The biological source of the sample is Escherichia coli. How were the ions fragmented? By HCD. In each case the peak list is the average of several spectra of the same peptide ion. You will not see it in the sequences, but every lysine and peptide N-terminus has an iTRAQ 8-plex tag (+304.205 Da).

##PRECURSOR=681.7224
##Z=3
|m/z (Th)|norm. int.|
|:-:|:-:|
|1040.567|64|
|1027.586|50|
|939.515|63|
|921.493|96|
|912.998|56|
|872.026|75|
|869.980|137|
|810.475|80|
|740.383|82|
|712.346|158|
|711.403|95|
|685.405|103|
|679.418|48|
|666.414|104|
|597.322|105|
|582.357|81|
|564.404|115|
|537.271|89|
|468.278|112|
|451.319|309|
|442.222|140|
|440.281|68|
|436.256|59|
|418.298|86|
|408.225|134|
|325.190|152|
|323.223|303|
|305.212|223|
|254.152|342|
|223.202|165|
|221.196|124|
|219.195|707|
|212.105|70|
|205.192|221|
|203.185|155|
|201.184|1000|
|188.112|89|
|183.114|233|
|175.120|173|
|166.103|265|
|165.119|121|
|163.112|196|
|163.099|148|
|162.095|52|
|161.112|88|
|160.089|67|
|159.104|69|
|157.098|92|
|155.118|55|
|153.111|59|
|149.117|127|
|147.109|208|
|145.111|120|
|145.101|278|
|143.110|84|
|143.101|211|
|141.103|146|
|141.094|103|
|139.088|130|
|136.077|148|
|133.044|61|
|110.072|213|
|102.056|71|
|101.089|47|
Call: YEN[Deamidated]GKYDIK
ID confidence: very likely
Mods: deamidation on N3
Theoretical neutral mass: 2042.1452 Da
Matched intensity: 16%
Bonds covered: 5 of 8
From protein: Maltose/maltodextrin-binding periplasmic protein (malE, P0AEX9)
Peak annotations: 451.32 = y1, 305.21 = tag ion, 712.35 = b3, 136.08 = imm(Y), 564.40 = y2, 468.28 = b1, 597.32 = b2, 666.41 = y6(2+), 740.38 = b7(2+), 102.06 = imm(E), 440.28 = a1